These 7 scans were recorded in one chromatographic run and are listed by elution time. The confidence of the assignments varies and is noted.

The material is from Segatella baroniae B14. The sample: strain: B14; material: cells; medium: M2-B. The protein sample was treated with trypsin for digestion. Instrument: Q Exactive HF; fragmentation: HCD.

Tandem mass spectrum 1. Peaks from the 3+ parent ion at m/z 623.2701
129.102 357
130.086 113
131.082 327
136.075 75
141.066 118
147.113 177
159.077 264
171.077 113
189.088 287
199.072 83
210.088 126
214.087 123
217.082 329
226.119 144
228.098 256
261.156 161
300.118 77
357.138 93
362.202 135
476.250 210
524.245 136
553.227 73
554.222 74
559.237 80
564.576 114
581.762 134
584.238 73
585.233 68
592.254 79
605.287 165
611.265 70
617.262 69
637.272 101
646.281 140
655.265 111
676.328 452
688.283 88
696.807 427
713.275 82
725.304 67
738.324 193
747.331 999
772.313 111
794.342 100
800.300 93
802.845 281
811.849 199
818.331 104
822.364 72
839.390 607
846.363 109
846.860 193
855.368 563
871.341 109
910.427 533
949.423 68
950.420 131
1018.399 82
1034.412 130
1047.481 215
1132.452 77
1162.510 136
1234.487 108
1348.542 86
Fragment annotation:
| m/z | ion |
|---|---|
| 129.10 | y1-18 |
| 130.09 | y1-17 |
| 131.08 | y2^2 |
| 136.08 | Y immonium |
| 141.07 | b2-18 |
| 147.11 | y1 |
| 159.08 | b2 |
| 171.08 | TS-18 internal |
| 189.09 | TS internal |
| 199.07 | SE-18 internal |
| 217.08 | SE internal |
| 228.10 | b3-18 |
| 261.16 | y2 |
| 357.14 | b4-18 |
| 362.20 | y3 |
| 476.25 | y4 |
| 524.25 | y9^2 |
| 559.24 | b6-18 |
| 581.76 | y10^2 |
| 605.29 | y5 |
| 617.26 | parent-18^3 |
| 637.27 | y11-18^2 |
| 646.28 | y11^2 |
| 676.33 | y6 |
| 688.28 | b7-18 |
| 696.81 | y12^2 |
| 738.32 | y13-18^2 |
| 747.33 | y13^2 |
| 802.85 | y14-18^2 |
| 811.85 | y14^2 |
| 822.36 | y7-17 |
| 839.39 | y7 |
| 846.36 | y15-18^2 |
| 846.86 | y15-17^2 |
| 855.37 | y15^2 |
| 910.43 | y8 |
| 1047.48 | y9 |
| 1162.51 | y10 |
Peptide: GTSETTEN[Deamidated]HAYAENTNK
Assignment confidence: 99%
Also possible: nothing close
Elemental formula: C75H114N22O34

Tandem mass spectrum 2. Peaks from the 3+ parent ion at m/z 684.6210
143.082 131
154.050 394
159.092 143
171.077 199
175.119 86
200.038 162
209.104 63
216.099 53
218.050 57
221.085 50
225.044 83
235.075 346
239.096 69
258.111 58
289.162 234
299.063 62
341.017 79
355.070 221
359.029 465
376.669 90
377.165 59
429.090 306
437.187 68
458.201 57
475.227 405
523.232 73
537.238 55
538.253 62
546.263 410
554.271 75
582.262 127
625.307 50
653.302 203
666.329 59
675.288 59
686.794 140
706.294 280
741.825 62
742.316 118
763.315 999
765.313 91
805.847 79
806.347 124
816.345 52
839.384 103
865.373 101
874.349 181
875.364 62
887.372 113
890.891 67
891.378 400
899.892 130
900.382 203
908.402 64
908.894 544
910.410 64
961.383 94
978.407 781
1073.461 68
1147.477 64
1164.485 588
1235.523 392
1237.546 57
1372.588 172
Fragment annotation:
| m/z | ion |
|---|---|
| 159.09 | W immonium |
| 171.08 | b2-64 |
| 175.12 | y1 |
| 209.10 | HA internal |
| 216.10 | SQ internal |
| 235.08 | b2 |
| 258.11 | b3-64 |
| 289.16 | y2 |
| 437.19 | y8-18^2 |
| 458.20 | y4-17 |
| 475.23 | y4 |
| 546.26 | y5 |
| 686.79 | y12^2 |
| 706.29 | y6 |
| 741.83 | y13-18^2 |
| 742.32 | y13-17^2 |
| 763.32 | y7 |
| 805.85 | y14-18^2 |
| 806.35 | y14-17^2 |
| 865.37 | y15^2 |
| 874.35 | y8-17 |
| 887.37 | b8 |
| 891.38 | y8 |
| 899.89 | y16-18^2 |
| 900.38 | y16-17^2 |
| 908.89 | y16^2 |
| 961.38 | y9-17 |
| 978.41 | y9 |
| 1164.49 | y10 |
| 1235.52 | y11 |
| 1372.59 | y12 |
Peptide: SM[Oxidation]STQQHAWSQGC[Carbamidomethyl]AGENR selected as M+1
Assignment confidence: 99%
Also possible: nothing close
Elemental formula: C80H123N29O31S2

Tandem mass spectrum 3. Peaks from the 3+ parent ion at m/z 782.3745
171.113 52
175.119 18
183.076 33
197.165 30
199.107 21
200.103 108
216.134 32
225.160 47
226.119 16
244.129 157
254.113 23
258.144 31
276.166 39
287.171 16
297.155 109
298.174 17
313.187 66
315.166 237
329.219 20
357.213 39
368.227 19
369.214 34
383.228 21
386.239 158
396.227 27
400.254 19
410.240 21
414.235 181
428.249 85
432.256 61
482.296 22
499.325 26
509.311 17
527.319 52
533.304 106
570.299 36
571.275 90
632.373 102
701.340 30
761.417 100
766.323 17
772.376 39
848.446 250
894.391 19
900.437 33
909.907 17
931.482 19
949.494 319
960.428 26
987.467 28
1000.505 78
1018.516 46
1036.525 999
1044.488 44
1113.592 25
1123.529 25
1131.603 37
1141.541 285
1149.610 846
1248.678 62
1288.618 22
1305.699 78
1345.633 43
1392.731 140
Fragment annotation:
| m/z | ion |
|---|---|
| 183.08 | b2-17 |
| 200.10 | b2 |
| 313.19 | b3 |
| 499.33 | a5 |
| 509.31 | b5-18 |
| 527.32 | b5 |
| 570.30 | y5 |
| 571.28 | y12^2 |
| 701.34 | y6 |
| 772.38 | y7 |
| 900.44 | y9 |
| 909.91 | y19^2 |
| 960.43 | y20^2 |
| 987.47 | y10 |
| 1044.49 | y11 |
| 1123.53 | y12-18 |
| 1141.54 | y12 |
| 1288.62 | y13 |
| 1345.63 | y14 |
Peptide: AQLLTGC[Propionamide]GNAGFPGSGAAMGHQTK
Assignment confidence: 70%
Also possible: nothing close

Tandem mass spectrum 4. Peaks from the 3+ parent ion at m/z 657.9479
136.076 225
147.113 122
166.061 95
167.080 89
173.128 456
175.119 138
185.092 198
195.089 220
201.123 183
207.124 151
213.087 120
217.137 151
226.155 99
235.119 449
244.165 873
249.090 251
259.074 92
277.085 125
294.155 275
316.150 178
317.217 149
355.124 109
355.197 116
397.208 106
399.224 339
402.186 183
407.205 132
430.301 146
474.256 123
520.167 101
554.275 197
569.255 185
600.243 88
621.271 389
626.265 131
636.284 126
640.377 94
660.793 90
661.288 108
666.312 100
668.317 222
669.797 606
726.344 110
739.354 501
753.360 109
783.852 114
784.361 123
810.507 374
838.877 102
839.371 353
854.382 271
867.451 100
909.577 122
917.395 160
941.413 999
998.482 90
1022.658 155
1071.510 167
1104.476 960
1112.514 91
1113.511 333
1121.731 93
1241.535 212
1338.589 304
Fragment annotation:
| m/z | ion |
|---|---|
| 136.08 | Y immonium |
| 175.12 | y1 |
| 207.12 | PH-28 internal |
| 213.09 | b2-64 |
| 235.12 | PH internal |
| 249.09 | a2 |
| 259.07 | b2-18 |
| 277.09 | b2 |
| 407.21 | y3 |
| 520.17 | b4 |
| 554.28 | y4 |
| 569.26 | b5-64 |
| 600.24 | PHYSD internal |
| 621.27 | y10^2 |
| 636.28 | parent-64^3 |
| 660.79 | y11-18^2 |
| 661.29 | y11-17^2 |
| 666.31 | b6-64 |
| 668.32 | y5 |
| 669.80 | y11^2 |
| 726.34 | y12^2 |
| 739.35 | y6 |
| 783.85 | y13^2 |
| 838.88 | y14-18^2 |
| 839.37 | y14-17^2 |
| 854.38 | y7 |
| 941.41 | y8 |
| 1104.48 | y9 |
| 1241.54 | y10 |
| 1338.59 | y11 |
Peptide: M[Oxidation]EQDLPHYSDANFTMR selected as M+1
Assignment confidence: 98%
Also possible: nothing close
Elemental formula: C83H123N23O29S2

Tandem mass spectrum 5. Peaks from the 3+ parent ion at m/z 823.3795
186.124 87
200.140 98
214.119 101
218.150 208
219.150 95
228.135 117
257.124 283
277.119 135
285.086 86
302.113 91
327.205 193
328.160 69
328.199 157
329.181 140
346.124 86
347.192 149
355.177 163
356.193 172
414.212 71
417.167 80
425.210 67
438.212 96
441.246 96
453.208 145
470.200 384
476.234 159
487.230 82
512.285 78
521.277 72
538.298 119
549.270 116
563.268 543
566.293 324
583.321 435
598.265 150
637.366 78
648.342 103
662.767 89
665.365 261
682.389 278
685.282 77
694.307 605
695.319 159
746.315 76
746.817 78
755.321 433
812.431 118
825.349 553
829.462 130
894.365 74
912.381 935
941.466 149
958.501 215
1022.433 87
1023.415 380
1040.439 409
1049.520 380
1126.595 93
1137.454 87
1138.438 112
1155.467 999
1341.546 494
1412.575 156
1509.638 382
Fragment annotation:
| m/z | ion |
|---|---|
| 186.12 | NV-28 internal |
| 200.14 | y2-18 |
| 214.12 | NV internal |
| 218.15 | y2 |
| 228.14 | NL internal |
| 257.12 | b3 |
| 277.12 | FE internal |
| 302.11 | WD internal |
| 327.21 | VNL internal |
| 328.16 | NVN internal |
| 328.20 | a4 |
| 329.18 | y3-18 |
| 346.12 | SEE internal |
| 347.19 | y3 |
| 355.18 | PAW internal |
| 356.19 | b4 |
| 441.25 | NVNL internal |
| 453.21 | b5-17 |
| 470.20 | PAWD internal |
| 476.23 | y4 |
| 563.27 | y5 |
| 566.29 | b6-17 |
| 583.32 | b6 |
| 598.27 | PAWDQ internal |
| 662.77 | y11-17^2 |
| 665.37 | b7-17 |
| 682.39 | b7 |
| 694.31 | y6 |
| 746.32 | y13-18^2 |
| 746.82 | y13-18^2 M+1 |
| 755.32 | y13^2 |
| 812.43 | b8-17 |
| 825.35 | y7 |
| 829.46 | b8 |
| 894.37 | y8-18 |
| 912.38 | y8 |
| 941.47 | b9-17 |
| 958.50 | b9 |
| 1022.43 | y9-18 |
| 1023.42 | y9-17 |
| 1040.44 | y9 |
| 1126.60 | b11 |
| 1137.45 | y10-18 |
| 1138.44 | y10-17 |
| 1155.47 | y10 |
| 1341.55 | y11 |
| 1412.58 | y12 |
| 1509.64 | y13 |
Peptide: AANVNLVFEPAWDQSMMSEEAK selected as M+1
Assignment confidence: 99%
Also possible: nothing close
Elemental formula: C107H163N27O36S2

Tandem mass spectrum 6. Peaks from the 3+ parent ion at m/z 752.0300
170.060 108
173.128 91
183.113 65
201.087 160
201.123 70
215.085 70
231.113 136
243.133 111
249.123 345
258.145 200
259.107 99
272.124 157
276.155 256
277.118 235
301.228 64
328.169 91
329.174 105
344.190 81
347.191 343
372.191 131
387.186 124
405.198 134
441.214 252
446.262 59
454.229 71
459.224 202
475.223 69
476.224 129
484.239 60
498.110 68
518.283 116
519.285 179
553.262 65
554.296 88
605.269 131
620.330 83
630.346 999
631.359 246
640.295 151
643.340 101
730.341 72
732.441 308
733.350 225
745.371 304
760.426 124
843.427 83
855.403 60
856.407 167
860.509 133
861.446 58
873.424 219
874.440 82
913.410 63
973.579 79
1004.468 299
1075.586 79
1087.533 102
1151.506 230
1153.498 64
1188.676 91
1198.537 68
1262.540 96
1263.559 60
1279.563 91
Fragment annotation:
| m/z | ion |
|---|---|
| 173.13 | LS-28 internal |
| 183.11 | LS-18 internal |
| 201.09 | AE internal |
| 201.12 | LS internal |
| 249.12 | a2 |
| 258.15 | y2-18 |
| 259.11 | b2-18 |
| 272.12 | AEA internal |
| 276.16 | y2 |
| 277.12 | b2 |
| 347.19 | y3 |
| 372.19 | b3-18 |
| 387.19 | SVAE internal |
| 446.26 | y4 |
| 459.22 | b4-18 |
| 484.24 | PSVAE internal |
| 630.35 | y6 |
| 643.34 | b6-18 |
| 745.37 | y7 |
| 843.43 | b8-18 |
| 856.41 | y8-17 |
| 861.45 | b8 |
| 873.42 | y8 |
| 1004.47 | y9 |
| 1151.51 | y10 |
| 1262.54 | y11-17 |
| 1279.56 | y11 |
Peptide: EFLSIAEALQM[Oxidation]MQDPSVAEK selected as M+1
Assignment confidence: 95%
Also possible: nothing close
Elemental formula: C97H157N23O34S2

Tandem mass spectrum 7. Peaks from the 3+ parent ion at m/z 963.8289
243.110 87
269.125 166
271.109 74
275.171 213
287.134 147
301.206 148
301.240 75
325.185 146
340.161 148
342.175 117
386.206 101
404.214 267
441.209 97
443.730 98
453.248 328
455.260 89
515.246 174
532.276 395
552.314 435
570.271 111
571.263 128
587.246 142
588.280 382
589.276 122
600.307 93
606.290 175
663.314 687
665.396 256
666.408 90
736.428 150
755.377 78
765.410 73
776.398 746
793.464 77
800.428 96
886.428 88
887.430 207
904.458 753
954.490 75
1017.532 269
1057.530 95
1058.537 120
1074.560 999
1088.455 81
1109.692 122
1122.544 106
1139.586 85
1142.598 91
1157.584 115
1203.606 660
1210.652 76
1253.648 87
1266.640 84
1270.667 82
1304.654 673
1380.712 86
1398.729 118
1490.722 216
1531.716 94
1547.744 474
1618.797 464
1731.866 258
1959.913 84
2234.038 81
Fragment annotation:
| m/z | ion |
|---|---|
| 243.11 | NQ internal |
| 269.13 | b3-18 |
| 275.17 | y3 |
| 287.13 | b3 |
| 325.19 | PLN internal |
| 340.16 | b4-18 |
| 342.18 | NQV internal |
| 386.21 | y4-18 |
| 404.21 | y4 |
| 441.21 | b5-18 |
| 443.73 | y8-18^2 |
| 453.25 | PLNQ internal |
| 455.26 | LNQV internal |
| 515.25 | y5-17 |
| 532.28 | y5 |
| 552.31 | PLNQV internal |
| 588.28 | b6-18 |
| 606.29 | b6 |
| 663.31 | y6 |
| 665.40 | PLNQVI internal |
| 776.40 | y7 |
| 886.43 | y8-18 |
| 887.43 | y8-17 |
| 904.46 | y8 |
| 1017.53 | y9 |
| 1057.53 | y10-17 |
| 1058.54 | b10 |
| 1074.56 | y10 |
| 1139.59 | b11-18 |
| 1157.58 | b11 |
| 1203.61 | y11 |
| 1253.65 | b12-17 |
| 1270.67 | b12 |
| 1304.65 | y12 |
| 1380.71 | b14-18 |
| 1398.73 | b14 |
| 1490.72 | y13 |
| 1547.74 | y14 |
| 1618.80 | y15 |
| 1731.87 | y16 |
Peptide: GQTATFPLNQVIAGWTEGLQLMQEGAK selected as M+1
Assignment confidence: 99%
Also possible: nothing close
Elemental formula: C128H202N34O40S